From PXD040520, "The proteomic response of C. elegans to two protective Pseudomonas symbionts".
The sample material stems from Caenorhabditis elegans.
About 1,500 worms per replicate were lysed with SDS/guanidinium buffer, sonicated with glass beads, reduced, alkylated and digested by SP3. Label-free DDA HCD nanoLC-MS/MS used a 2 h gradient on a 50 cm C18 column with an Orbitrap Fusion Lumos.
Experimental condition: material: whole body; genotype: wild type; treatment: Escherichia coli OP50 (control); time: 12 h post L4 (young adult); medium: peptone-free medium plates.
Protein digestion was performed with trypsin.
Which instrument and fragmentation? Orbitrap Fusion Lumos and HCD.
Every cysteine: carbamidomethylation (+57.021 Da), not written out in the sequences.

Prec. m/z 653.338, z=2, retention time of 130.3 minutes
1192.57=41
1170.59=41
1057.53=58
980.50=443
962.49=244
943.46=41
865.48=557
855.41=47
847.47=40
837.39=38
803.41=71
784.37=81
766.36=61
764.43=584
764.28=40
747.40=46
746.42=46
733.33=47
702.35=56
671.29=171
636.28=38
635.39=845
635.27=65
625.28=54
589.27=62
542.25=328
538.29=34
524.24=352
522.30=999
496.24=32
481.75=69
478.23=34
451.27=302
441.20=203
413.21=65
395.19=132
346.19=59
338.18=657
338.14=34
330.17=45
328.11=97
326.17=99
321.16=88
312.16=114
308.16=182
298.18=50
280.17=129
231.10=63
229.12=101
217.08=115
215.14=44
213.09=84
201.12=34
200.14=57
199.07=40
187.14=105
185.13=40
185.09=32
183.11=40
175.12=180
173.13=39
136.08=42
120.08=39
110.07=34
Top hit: (-17.03)-QTLDTEIAIYR (0.99)
PTMs: cyclisation to pyroglutamate on the N-terminus
Chemical formula: C58H92N14O20
Share of listed intensity explained: 85%
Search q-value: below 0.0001
Organism: Caenorhabditis elegans
Measured neutral mass: 1304.661 Da
Order taken from the database: Q1-T2
Interpreted peaks: 522.30: y4, 635.39: y5, 338.18: y2, 764.43: y6, 865.48: y7, 980.50: y8, 524.24: b5-H2O, 542.25: b5, 451.27: y3, 962.49: y8-H2O, 441.20: b4, 308.16: b3-H2O, 175.12: y1, 671.29: b6, 217.08: internal DT, 312.16: internal TLD-H2O, 187.14: internal TL-CO, 229.12: internal LD, 326.17: b3, 321.16: y2-NH3, 213.09: b2, 784.37: b7, 481.75: y8-H2O++, 413.21: a4, 231.10: internal TE, 766.36: b7-H2O, 298.18: a3, 855.41: b8, 746.42: y6-H2O, 747.40: y6-NH3, 330.17: internal TLD, 215.14: internal TL, 136.08: Y immonium, 847.47: y7-H2O, 199.07: internal DT-H2O, 185.13: internal IA, 837.39: b8-H2O, 201.12: internal LD-CO, 185.09: a2